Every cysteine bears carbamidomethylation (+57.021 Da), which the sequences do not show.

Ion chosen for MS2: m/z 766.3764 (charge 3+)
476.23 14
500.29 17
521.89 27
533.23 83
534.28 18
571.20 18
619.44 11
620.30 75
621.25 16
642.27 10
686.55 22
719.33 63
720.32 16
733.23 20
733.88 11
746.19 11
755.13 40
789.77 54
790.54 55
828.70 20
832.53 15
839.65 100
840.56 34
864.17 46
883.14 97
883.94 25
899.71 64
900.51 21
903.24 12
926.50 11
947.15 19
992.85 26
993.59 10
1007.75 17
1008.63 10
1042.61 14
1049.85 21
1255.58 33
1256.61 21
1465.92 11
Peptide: [+43.0058]-GVNWAAFHPTMPLIVSGADDR
Estimated probability: 85%
Molecular formula: C102H153N29O30S; Monoisotopic mass: 2296.1059 Da; Explained intensity: 82%; Backbone bonds with an ion: 14 of 20; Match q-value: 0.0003; Residues the ladder does not order: G1-V2, P9-M11, P12-L13, D19-R21
Fragment ions:
* 476.23 = y4+
* 500.29 = b4+
* 521.89 = y10++
* 533.23 = y5+
* 534.28 = y5+ isotope
* 571.20 = b5+
* 619.44 = b11-H2O++
* 620.30 = y6+
* 621.25 = y6+ isotope
* 642.27 = b6+
* 686.55 = y13++
* 719.33 = y7+
* 720.32 = y7+ isotope
* 733.23 = b13++ or y20+++
* 755.13 = y14++
* 789.77 = b14++
* 828.70 = y15++
* 832.53 = y8+
* 839.65 = b15++
* 864.17 = y16++
* 883.14 = b16++
* 899.71 = y17++
* 926.50 = b8+
* 947.15 = b18++
* 992.85 = y18++
* 1042.61 = y10+
* 1049.85 = y19++
* 1255.58 = b11+
* 1256.61 = b11+ isotope

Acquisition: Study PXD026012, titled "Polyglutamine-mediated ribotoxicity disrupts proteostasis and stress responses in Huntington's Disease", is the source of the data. Organisms in this study: Homo sapiens and Mus musculus. Protease used: trypsin. Fragment m/z values are accurate only to about 0.5.